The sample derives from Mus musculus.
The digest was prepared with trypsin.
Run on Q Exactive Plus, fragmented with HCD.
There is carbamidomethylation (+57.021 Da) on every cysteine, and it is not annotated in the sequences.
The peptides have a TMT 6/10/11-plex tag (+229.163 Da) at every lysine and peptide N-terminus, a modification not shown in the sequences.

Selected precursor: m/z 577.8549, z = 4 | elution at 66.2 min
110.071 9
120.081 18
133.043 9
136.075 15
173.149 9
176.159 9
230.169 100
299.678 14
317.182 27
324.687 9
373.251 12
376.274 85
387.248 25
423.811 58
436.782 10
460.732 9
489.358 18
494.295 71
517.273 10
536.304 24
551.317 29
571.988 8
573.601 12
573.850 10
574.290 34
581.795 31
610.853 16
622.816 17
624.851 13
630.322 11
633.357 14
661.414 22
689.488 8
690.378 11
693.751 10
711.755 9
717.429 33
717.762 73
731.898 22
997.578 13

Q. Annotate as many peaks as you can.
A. whole tag at 230.169, y1 at 376.274, b5(2+) at 494.295, y3(2+) at 423.811, b6(2+) at 551.317, b3(2+) at 387.248, y7(2+) at 661.414, b9(2+) at 731.898, immonium F at 120.081, y2 at 489.358, b7(2+) at 624.851, prec-17(4+) at 573.601, prec-17(4+) iso1 at 573.850, b4(2+) at 436.782

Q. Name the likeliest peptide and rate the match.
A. GKEVDNFVDKLK - 0.99

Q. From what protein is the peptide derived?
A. Coatomer subunit delta (Arcn1, Q5XJY5), residues 232 to 243.

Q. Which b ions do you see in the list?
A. b3, b4, b5, b6, b7 and b9.

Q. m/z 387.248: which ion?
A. Peak m/z 387.248 -> b3(2+): the first 3 residues (GKE), charge 2+.

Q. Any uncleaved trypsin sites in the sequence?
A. Uncut after K2 and K10; total 2.